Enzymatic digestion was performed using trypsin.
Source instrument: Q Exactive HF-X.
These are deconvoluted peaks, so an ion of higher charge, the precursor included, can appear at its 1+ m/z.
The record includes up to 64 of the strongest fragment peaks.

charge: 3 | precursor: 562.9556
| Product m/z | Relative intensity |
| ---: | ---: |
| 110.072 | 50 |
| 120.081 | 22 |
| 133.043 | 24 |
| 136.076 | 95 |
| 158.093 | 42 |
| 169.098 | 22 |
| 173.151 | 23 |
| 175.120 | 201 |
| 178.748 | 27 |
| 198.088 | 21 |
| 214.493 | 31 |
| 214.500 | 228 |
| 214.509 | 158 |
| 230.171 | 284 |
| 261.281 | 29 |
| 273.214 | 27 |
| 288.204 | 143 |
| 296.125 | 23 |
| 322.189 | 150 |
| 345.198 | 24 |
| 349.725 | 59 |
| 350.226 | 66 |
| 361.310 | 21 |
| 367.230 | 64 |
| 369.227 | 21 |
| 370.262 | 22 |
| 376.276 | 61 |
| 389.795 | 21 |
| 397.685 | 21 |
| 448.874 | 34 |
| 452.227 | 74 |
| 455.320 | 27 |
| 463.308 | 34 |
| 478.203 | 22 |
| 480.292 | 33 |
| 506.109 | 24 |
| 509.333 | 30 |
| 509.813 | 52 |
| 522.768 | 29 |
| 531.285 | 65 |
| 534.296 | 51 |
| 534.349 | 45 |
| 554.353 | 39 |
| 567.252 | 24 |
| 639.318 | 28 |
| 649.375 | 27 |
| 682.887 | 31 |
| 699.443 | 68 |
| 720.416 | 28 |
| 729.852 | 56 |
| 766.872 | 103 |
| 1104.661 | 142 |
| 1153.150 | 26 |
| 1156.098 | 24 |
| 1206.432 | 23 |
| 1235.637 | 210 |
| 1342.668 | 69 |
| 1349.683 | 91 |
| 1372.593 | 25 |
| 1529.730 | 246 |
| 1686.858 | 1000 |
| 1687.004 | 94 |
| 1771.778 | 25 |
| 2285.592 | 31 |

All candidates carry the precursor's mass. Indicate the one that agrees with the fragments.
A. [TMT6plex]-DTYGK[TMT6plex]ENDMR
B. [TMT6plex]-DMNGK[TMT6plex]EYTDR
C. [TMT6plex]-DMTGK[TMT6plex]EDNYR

C; [TMT6plex]-DMTGK[TMT6plex]EDNYR. Matched b and y ions stand at 3 for A, 3 for B and 7 for C.

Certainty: 99%
Annotated peaks: y1+ 175.120, y3+ 452.227, y4+ 567.252, y9+ 1342.668, b1+ 345.198, b7+ 1235.637, b8+ 1349.683, y1-NH3+ 158.093, precursor+ 1686.858, immonium Y 136.076, cleaved tag 230.171